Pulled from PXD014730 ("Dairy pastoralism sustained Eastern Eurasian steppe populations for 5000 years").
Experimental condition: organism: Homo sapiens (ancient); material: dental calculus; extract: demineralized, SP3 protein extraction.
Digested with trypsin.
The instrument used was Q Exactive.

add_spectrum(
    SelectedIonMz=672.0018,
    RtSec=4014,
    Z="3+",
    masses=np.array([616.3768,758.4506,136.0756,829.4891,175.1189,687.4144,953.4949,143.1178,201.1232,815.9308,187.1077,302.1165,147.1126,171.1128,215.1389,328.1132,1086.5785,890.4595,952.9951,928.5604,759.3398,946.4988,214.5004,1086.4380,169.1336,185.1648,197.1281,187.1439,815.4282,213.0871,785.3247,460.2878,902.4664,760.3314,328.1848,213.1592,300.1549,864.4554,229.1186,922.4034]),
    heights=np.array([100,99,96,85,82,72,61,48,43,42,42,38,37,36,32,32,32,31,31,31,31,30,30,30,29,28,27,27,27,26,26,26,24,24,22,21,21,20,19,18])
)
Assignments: 175.1189 [y1], 460.2878 [y4], 616.3768 [y6], 785.3247 [b7], 213.0871 [b2-H2O], 328.1132 [b3-NH3]
Shortlist:
  ETNPDDLPGMVAASGVLTAR: 0.55